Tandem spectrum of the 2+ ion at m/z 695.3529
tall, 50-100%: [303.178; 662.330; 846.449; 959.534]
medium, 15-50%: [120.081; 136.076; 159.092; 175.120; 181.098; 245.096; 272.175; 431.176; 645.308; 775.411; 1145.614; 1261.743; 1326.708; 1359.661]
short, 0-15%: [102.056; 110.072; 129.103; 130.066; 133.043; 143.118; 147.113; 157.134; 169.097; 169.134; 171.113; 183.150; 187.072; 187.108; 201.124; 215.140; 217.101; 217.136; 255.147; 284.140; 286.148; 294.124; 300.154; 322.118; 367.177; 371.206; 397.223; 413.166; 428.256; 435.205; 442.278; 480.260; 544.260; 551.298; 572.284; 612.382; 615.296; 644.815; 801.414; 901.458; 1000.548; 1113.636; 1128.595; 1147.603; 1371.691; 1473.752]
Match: M[+15.9949]PWLALPFDQR - confident
Modifications: oxidation on M1 | Chemical formula: C65H96N16O16S | Error: +0.1 ppm | Share of listed intensity explained: 61% | From protein: Tryparedoxin (O77404) | Location: 84-94 | Protein's organism: Trypanosoma brucei | Neutral mass: 1388.691 Da
Fragment ions:
* 120.08 = immonium F
* 159.09 = immonium W
* 175.12 = y1
* 181.10 = b2-CH4SO
* 217.10 = a2
* 245.10 = b2
* 284.14 = internal-PW
* 303.18 = y2
* 367.18 = b3-CH4SO
* 371.21 = internal-WLA
* 397.22 = internal-PWL
* 413.17 = b3-H2O
* 431.18 = b3
* 480.26 = b4-CH4SO
* 544.26 = b4
* 551.30 = b5-CH4SO
* 615.30 = b5
* 662.33 = y5
* 775.41 = y6
* 846.45 = y7
* 959.53 = y8
* 1128.60 = y9-NH3
* 1145.61 = y9

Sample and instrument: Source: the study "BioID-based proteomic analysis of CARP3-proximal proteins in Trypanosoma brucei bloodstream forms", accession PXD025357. The biological source of the sample is Trypanosoma brucei. Recorded for this sample: material: cells; time: bloodstream form. The protein sample was treated with trypsin for digestion. Source instrument: Q Exactive. Fragment peaks have been charge-reduced to 1+ wherever their charge could be determined.